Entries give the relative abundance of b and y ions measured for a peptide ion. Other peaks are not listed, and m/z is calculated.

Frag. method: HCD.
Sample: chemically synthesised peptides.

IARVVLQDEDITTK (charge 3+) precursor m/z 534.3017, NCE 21
- 147.1128 (3) = y1+
- 185.1284 (4) = b2+
- 248.1605 (5) = y2+
- 270.1868 (12) = b5++
- 326.7289 (21) = b6++
- 341.2296 (7) = b3+
- 349.2082 (13) = y3+
- 353.6845 (1) = y6++
- 390.7581 (42) = b7++
- 411.1980 (10) = y7++
- 440.2980 (4) = b4+
- 448.2716 (20) = b8++
- 462.2922 (9) = y4+
- 475.2273 (23) = y8++
- 512.7929 (6) = b9++
- 531.7693 (14) = y9++
- 539.3664 (60) = b5+
- 570.3064 (5) = b10++
- 577.3192 (29) = y5+
- 626.8484 (1) = b11++
- 652.4504 (52) = b6+
- 677.3723 (2) = b12++
- 706.3618 (28) = y6+
- 708.8883 (11) = y12++
- 744.4069 (19) = y13++
- 780.5090 (13) = b7+
- 821.3887 (100) = y7+
- 895.5359 (4) = b8+
- 949.4473 (29) = y8+
- 1062.5314 (4) = y9+
- 1139.6055 (3) = b10+

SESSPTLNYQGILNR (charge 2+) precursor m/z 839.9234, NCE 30
- 175.1190 (23) = y1+
- 217.0819 (73) = b2+
- 289.1619 (24) = y2+
- 304.1139 (17) = b3+
- 391.1460 (5) = b4+
- 402.2459 (48) = y3+
- 515.3300 (12) = y4+
- 572.3515 (51) = y5+
- 644.8541 (100) = y11++
- 688.3701 (18) = y12++
- 700.4100 (38) = y6+
- 702.3304 (8) = b7+
- 863.4734 (47) = y7+
- 977.5163 (99) = y8+
- 1090.6003 (36) = y9+
- 1191.6481 (22) = y10+
- 1288.7008 (73) = y11+
- 1375.7328 (10) = y12+
- 1462.7649 (6) = y13+

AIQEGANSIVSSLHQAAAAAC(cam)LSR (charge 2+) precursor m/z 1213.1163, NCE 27
- 175.1190 (27) = y1+
- 262.1510 (16) = y2+
- 313.1870 (12) = b3+
- 375.2350 (11) = y3+
- 442.2296 (7) = b4+
- 535.2657 (22) = y4+
- 570.2882 (17) = b6+
- 606.3028 (34) = y5+
- 677.3399 (51) = y6+
- 678.3461 (12) = y13++
- 684.3311 (15) = b7+
- 748.3770 (47) = y7+
- 771.3632 (25) = b8+
- 819.4141 (51) = y8+
- 871.4543 (25) = y17++
- 884.4472 (14) = b9+
- 890.4512 (69) = y9+
- 928.4758 (31) = y18++
- 963.9943 (16) = y19++
- 983.5156 (26) = b10+
- 992.5051 (46) = y20++
- 1018.5098 (84) = y10+
- 1057.0264 (34) = y21++
- 1070.5476 (13) = b11+
- 1121.0557 (31) = y22++
- 1155.5687 (98) = y11+
- 1157.5797 (16) = b12+
- 1268.6528 (25) = y12+
- 1270.6637 (12) = b13+
- 1355.6848 (41) = y13+
- 1407.7227 (28) = b14+
- 1442.7169 (100) = y14+
- 1535.7812 (30) = b15+
- 1541.7853 (67) = y15+
- 1654.8694 (21) = y16+
- 1741.9014 (23) = y17+
- 1748.8926 (21) = b18+
- 1819.9297 (12) = b19+

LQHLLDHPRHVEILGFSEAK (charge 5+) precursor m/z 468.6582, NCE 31
- 147.1128 (24) = y1+
- 217.6159 (9) = y4++
- 218.1499 (52) = y2+
- 242.1499 (18) = b2+
- 291.1501 (8) = y5++
- 319.6609 (1) = y6++
- 347.1925 (14) = y3+
- 376.2029 (1) = y7++
- 379.2088 (15) = b3+
- 416.5634 (3) = b10+++
- 429.2350 (3) = b7++
- 434.2245 (80) = y4+
- 449.5862 (6) = b11+++
- 492.2929 (6) = b4+
- 492.6004 (85) = b12+++
- 530.2950 (16) = b13+++
- 555.8120 (3) = b9++
- 567.9897 (1) = b14+++
- 581.2930 (11) = y5+
- 586.9969 (6) = b15+++
- 605.3770 (4) = b5+
- 624.3414 (15) = b10++
- 638.3144 (40) = y6+
- 673.8757 (9) = b11++
- 720.4039 (13) = b6+
- 738.3969 (100) = b12++
- 751.3985 (5) = y7+
- 794.9390 (20) = b13++
- 857.4628 (4) = b7+
- 879.9918 (9) = b15++

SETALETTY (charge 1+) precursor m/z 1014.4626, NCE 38
- 182.0812 (18) = y1+
- 217.0819 (100) = b2+
- 283.1288 (22) = y2+
- 318.1296 (75) = b3+
- 389.1667 (32) = b4+
- 502.2508 (6) = b5+

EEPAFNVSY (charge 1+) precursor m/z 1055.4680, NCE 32
- 182.0812 (10) = y1+
- 259.0925 (100) = b2+
- 269.1132 (37) = y2+
- 356.1452 (34) = b3+
- 368.1816 (10) = y3+
- 427.1823 (64) = b4+
- 574.2507 (47) = b5+
- 629.2930 (5) = y5+
- 688.2937 (30) = b6+
- 700.3301 (2) = y6+
- 787.3621 (20) = b7+
- 797.3828 (43) = y7+
- 874.3941 (3) = b8+

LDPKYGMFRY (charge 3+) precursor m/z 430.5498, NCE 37
- 182.0812 (1) = y1+
- 229.1183 (9) = b2+
- 338.1823 (2) = y2+
- 482.7391 (8) = y7++
- 485.2507 (8) = y3+
- 531.2655 (3) = y8++
- 616.2912 (4) = y4+
- 673.3126 (67) = y5+
- 836.3760 (100) = y6+
- 964.4709 (25) = y7+